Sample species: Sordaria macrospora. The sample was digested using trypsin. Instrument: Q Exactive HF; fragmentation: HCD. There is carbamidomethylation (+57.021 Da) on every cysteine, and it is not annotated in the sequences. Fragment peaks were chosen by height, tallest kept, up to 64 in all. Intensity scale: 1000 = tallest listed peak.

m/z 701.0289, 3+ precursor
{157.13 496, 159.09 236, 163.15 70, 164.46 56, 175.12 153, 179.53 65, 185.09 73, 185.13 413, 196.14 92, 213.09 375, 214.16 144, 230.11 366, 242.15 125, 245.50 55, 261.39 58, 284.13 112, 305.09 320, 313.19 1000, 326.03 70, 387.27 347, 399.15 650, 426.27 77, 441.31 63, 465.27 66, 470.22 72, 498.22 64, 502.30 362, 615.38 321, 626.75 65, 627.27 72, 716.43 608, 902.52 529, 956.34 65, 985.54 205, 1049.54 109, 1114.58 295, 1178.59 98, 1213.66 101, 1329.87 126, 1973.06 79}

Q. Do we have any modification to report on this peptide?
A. Yes, modified as follows: oxidation on M11.

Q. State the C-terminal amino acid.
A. Arginine (R).

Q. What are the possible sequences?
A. ALQIPDADVEM[Oxidation]WTIDVIR [0.99]

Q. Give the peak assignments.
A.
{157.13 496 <a2>, 159.09 236 <immonium W>, 163.15 70 <unknown>, 164.46 56 <unknown>, 175.12 153 <y1>, 179.53 65 <unknown>, 185.09 73 <PD-CO internal>, 185.13 413 <b2>, 196.14 92 <unknown>, 213.09 375 <PD internal>, 214.16 144 <LQ-CO internal>, 230.11 366 <unknown>, 242.15 125 <LQ internal>, 245.50 55 <unknown>, 261.39 58 <unknown>, 284.13 112 <PDA internal>, 305.09 320 <unknown>, 313.19 1000 <b3>, 326.03 70 <unknown>, 387.27 347 <y3>, 399.15 650 <PDAD internal>, 426.27 77 <b4>, 441.31 63 <unknown>, 465.27 66 <unknown>, 470.22 72 <unknown>, 498.22 64 <PDADV internal>, 502.30 362 <y4>, 615.38 321 <y5>, 626.75 65 <unknown>, 627.27 72 <PDADVE internal>, 716.43 608 <y6>, 902.52 529 <y7>, 956.34 65 <unknown>, 985.54 205 <unknown>, 1049.54 109 <y8>, 1114.58 295 <unknown>, 1178.59 98 <y9>, 1213.66 101 <y10-CH4SO>, 1329.87 126 <unknown>, 1973.06 79 <unknown>}

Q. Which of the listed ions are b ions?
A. b2, b3 and b4.